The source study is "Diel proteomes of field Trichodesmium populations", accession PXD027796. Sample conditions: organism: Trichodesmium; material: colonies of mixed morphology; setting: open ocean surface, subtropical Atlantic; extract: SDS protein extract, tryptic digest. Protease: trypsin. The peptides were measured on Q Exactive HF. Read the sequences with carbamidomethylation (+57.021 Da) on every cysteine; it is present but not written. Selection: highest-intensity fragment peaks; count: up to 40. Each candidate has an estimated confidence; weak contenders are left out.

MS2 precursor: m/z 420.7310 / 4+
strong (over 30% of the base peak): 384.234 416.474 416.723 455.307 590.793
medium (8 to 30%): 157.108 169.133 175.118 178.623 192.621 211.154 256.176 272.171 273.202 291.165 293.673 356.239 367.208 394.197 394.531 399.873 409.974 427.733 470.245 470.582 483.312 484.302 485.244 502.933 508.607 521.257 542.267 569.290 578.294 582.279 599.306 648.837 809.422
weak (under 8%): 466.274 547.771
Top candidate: RVQVPNDRETGRPR
Confidence: almost certain, 99%
Other candidates: none close
Elemental formula: C68H118N28O22
Monoisotopic mass: 1678.8975 Da
Mass error: -1.6 ppm
Matched intensity: 67%
Backbone bonds with an ion: 8 of 13
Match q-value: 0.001
Precursor neutral mass: 1678.895 Da
Order not shown by the fragments: P5-D7, R8-E9, T10-R12
Peak assignments:
m/z 157.108: y1-H2O
m/z 175.118: y1
m/z 192.621: b3(2+)
m/z 256.176: b2
m/z 272.171: y2
m/z 291.165: y7(3+)
m/z 293.673: y5(2+)
m/z 356.239: a3
m/z 367.208: b3-NH3
m/z 384.234: b3
m/z 399.873: y10(3+)
m/z 416.474: prec-NH3(4+)
m/z 416.723: prec-NH3(4+) M+1
m/z 427.733: y7-NH3(2+)
m/z 466.274: b4-NH3
m/z 485.244: y8-NH3(2+)
m/z 508.607: y13(3+)
m/z 542.267: y9-NH3(2+)
m/z 590.793: y10-NH3(2+)
m/z 599.306: y10(2+)
m/z 648.837: y11(2+)
m/z 809.422: b7